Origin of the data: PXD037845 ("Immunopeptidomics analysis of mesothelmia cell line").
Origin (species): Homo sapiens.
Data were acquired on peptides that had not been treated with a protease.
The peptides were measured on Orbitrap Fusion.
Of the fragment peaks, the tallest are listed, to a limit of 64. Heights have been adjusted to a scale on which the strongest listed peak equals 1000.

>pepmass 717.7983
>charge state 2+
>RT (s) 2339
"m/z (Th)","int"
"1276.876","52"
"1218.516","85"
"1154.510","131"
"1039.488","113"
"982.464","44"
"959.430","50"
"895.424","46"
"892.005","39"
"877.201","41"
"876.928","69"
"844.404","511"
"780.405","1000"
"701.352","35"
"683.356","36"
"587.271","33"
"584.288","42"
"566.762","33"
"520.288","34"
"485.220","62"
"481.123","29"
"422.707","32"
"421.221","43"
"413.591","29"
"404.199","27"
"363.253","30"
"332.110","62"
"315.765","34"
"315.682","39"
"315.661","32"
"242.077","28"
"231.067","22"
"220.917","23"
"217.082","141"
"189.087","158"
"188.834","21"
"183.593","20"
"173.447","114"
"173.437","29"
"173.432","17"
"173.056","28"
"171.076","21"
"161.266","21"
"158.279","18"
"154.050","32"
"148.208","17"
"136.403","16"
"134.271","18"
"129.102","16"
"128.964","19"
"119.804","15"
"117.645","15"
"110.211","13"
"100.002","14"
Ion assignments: 189.087 -> a2, 217.082 -> b2, 332.110 -> b3, 421.221 -> y3-CH4SO, 422.707 -> y6²⁺, 485.220 -> y3, 520.288 -> y4-CH4SO, 584.288 -> y4, 683.356 -> y5-CH4SO, 780.405 -> y6-CH4SO, 844.404 -> y6, 959.430 -> y7, 982.464 -> y8-CH4SO, 1039.488 -> y9-CH4SO, 1154.510 -> y10-CH4SO, 1218.516 -> y10
Matches:
  SEDGSDPYVRM[Oxidation]Y | 0.99
Formula: C60H87N15O24S | Explained intensity: 70% | Bond coverage: 6 of 11 | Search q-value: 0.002 | Order taken from the database: S1-E2, G4-S5, P7-Y8, R10-Y12